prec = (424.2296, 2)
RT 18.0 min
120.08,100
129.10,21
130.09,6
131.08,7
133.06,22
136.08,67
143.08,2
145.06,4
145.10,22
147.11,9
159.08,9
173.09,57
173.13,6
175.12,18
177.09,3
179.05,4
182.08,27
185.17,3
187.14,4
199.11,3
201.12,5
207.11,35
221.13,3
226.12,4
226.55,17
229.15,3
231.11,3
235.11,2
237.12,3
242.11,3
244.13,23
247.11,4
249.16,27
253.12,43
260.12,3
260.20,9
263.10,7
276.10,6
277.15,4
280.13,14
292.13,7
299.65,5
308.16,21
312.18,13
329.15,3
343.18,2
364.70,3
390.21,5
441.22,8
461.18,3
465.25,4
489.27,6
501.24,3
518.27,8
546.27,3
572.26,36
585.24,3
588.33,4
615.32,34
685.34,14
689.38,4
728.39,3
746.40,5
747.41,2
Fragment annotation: 147.11 is y1 +K, 260.20 is y2 +L, 489.27 is y4 +ND, 588.33 is y5 +V, 689.38 is y6 +T, 746.40 is y7 +G, 159.08 is b2 +TG, 260.12 is b3 +T, 129.10 is y1-H2O, 130.09 is y1-NH3, 728.39 is y7-H2O, 364.70 is y7-H2O++, 242.11 is b3-H2O, 131.08 is a2
Putative IDs:
  TGTVNDLK - 0.90
Chemical formula: C35H62N10O14 | Monoisotopic mass: 846.4447 Da | Error: -0.1 ppm | Matched intensity: 11% | Cleavages seen: 6 of 7 | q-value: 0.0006 | Measured neutral mass: 846.445 Da

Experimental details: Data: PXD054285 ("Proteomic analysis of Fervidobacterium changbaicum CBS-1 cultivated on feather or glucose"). Origin (species): Fervidobacterium changbaicum. The sample: strain: CBS-1; genome: CP026721. Peptides were produced with trypsin as the protease. Instrument = Orbitrap Exploris 480.